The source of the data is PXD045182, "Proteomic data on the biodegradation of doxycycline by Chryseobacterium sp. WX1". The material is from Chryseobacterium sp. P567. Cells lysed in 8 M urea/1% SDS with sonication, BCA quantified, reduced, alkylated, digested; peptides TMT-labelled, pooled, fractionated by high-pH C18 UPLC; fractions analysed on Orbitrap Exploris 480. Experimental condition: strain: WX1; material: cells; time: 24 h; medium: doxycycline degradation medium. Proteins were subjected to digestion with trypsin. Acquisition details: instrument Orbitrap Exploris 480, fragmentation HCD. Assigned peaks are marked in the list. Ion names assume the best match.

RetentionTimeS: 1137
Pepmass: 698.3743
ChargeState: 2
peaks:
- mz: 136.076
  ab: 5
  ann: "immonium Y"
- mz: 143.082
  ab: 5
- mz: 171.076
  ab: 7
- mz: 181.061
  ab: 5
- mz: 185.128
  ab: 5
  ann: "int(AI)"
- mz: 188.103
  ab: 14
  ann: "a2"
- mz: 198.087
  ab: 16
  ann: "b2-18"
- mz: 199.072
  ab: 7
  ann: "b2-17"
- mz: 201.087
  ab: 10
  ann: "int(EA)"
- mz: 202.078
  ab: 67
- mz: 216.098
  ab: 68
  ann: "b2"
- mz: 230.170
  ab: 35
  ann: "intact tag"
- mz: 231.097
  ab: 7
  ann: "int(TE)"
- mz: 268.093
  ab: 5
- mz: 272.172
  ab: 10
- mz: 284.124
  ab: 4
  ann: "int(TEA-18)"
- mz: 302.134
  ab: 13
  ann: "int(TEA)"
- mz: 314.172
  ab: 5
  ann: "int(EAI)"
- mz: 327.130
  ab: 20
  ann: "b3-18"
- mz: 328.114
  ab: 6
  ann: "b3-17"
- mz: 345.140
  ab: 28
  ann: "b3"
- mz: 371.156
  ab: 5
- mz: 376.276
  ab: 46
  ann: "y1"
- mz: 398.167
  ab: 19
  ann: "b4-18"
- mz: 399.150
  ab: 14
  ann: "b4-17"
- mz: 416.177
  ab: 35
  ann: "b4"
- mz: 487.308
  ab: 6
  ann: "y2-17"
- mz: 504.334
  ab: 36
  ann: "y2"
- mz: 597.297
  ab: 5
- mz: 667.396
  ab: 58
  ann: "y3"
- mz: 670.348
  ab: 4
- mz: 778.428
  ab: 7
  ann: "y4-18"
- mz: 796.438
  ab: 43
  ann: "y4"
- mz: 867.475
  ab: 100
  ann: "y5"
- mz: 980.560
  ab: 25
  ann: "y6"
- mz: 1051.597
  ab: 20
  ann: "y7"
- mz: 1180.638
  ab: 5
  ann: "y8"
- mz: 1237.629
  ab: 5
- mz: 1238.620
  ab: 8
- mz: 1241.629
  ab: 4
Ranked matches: {"NTEAIAEYQK[TMT6plex]": "about even, 60%", "NTEALAEYQK[TMT6plex]": "less likely, 30%"}
Precursor neutral mass: 1394.734 Da